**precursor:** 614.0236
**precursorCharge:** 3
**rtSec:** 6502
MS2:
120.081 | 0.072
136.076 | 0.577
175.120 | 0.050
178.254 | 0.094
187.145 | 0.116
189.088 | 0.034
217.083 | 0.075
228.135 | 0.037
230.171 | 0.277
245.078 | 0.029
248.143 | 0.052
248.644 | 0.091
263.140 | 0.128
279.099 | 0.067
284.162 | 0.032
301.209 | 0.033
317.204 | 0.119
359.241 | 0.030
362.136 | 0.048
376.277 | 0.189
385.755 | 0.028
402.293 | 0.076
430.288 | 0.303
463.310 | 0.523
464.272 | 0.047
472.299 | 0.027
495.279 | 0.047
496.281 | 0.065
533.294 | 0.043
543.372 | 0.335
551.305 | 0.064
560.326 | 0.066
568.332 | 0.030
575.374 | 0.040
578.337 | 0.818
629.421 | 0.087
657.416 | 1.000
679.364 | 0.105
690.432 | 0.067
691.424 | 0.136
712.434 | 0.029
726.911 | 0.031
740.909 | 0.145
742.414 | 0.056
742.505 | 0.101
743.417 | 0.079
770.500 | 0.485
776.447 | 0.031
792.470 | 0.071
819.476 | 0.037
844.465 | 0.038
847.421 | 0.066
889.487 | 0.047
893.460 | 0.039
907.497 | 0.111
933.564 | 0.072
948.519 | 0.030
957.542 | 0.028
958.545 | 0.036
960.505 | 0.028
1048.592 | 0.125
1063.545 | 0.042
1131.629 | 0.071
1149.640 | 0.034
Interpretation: [+229.1629]-SILNLYDTIDSK[+229.1629], very strong
Elemental formula: C77[13C]8H140N16[15N]2O26; Mass error: +5.1 ppm; Share of listed intensity explained: 74%; Bond coverage: 11 of 11; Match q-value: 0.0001; Protein match: AAA ATPase central domain protein (Dhaf_3309, B8G2H7); Residues the ladder does not order: none
Labelled peaks: 136.076 is immonium Y, 189.088 is int. DT-CO, 217.083 is int. DT, 228.135 is int. LN, 230.171 is cleaved tag, 279.099 is int. YD, 317.204 is b1+, 376.277 is y1+, 402.293 is a2+, 430.288 is b2+, 463.310 is y2+, 543.372 is b3+, 560.326 is y3-H2O+, 578.337 is y3+, 629.421 is a4+, 657.416 is b4+, 691.424 is y4+, 742.505 is a5+, 770.500 is b5+, 792.470 is y5+, 889.487 is y6-H2O+, 907.497 is y6+, 933.564 is b6+, 1048.592 is b7+, 1131.629 is b8-H2O+, 1149.640 is b8+

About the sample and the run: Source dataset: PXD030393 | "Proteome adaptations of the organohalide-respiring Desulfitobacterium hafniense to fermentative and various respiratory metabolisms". This one is from Desulfitobacterium hafniense DCB-2. Protease used: trypsin. Fragmentation: HCD; instrument: Orbitrap Fusion Lumos.